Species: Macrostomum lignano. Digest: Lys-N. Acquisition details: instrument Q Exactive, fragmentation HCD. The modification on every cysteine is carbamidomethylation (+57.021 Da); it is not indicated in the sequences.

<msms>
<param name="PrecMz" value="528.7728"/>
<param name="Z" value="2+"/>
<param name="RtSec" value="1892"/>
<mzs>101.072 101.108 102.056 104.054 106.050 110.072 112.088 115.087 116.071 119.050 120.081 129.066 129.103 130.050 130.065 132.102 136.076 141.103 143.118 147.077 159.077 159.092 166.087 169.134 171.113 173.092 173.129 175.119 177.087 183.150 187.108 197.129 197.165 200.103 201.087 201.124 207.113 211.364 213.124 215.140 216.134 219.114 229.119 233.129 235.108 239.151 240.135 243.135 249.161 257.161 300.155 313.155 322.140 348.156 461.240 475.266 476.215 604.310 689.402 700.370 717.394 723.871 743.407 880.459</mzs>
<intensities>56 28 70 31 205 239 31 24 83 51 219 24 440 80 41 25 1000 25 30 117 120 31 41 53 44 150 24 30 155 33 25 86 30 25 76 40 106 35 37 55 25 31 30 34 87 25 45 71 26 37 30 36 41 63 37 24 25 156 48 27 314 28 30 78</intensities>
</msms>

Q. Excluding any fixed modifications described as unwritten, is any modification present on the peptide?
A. No.

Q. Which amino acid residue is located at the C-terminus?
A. Serine [S].

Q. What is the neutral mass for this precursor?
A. 1055.531 Da. Working: subtract the proton mass 1.00728 from the m/z, then multiply by 2.

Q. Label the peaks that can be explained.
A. 101.072: imm Q, 101.108: a1, 102.056: imm E, 106.050: y1, 120.081: imm F, 136.076: imm Y, 159.077: y2-H2O, 173.092: internal-AE-CO, 177.087: y2, 201.087: internal-AE, 207.113: internal-YA-CO, 215.140: internal-EI-CO, 219.114: internal-FA, 235.108: internal-YA, 239.151: b2-H2O, 240.135: b2-NH3, 243.135: internal-EI, 257.161: b2, 322.140: y3-H2O, 348.156: internal-FAE, 461.240: internal-FAEI, 475.266: b4, 476.215: internal-QFAE, 604.310: b5, 689.402: a6, 700.370: b6-NH3, 717.394: b6, 880.459: b7

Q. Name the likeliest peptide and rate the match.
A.
* KQFAEIYAS, probability 99%